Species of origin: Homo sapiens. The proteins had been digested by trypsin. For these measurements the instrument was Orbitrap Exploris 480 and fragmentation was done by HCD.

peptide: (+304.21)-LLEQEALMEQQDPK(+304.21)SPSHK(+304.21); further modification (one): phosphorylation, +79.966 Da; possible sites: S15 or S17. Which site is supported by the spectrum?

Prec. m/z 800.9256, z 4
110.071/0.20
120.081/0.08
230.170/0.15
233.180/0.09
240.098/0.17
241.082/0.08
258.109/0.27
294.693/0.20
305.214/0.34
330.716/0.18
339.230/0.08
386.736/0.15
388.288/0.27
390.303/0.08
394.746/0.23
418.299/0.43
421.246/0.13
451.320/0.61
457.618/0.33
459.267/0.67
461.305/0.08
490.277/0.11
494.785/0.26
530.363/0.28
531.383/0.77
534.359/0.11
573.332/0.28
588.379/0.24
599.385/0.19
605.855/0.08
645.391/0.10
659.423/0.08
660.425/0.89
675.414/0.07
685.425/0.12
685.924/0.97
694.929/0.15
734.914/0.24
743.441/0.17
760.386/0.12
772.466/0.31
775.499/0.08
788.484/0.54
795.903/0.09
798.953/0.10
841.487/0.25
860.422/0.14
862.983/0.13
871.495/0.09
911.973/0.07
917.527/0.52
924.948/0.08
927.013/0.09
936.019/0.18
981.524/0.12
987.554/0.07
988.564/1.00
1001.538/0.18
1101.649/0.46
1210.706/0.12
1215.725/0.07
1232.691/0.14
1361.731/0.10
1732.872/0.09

S15 carries the modification: (+304.21)-LLEQEALMEQQDPK(+304.21)S(+79.97)PSHK(+304.21). The ion evidence from y4++ at 386.736, y3 at 675.414 and y4 at 772.466 matches a modified S15 and not a modification on S17.

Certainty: almost certain
Matched peaks:
imm. H 110.071
int EQ-H2O 240.098
int EQ 258.109
y2++ 294.693
cleaved tag 305.214
y4++ 386.736
a1 390.303
b1 418.299
y5-H3PO4++ 421.246
y1 451.320
y7+++ 490.277
int PK(+304.21) 530.363
b2 531.383
y2 588.379
int DPK(+304.21) 645.391
b3 660.425
y3 675.414
y7-H3PO4++ 685.924
y7++ 734.914
y8-H3PO4++ 743.441
y4 772.466
b4 788.484
y5-H3PO4 841.487
y10-H3PO4++ 871.495
y10-NH3++ 911.973
b5 917.527
y11-H3PO4++ 936.019
b6 988.564
y12-H3PO4++ 1001.538
b7 1101.649
b8 1232.691
b9 1361.731
b12 1732.872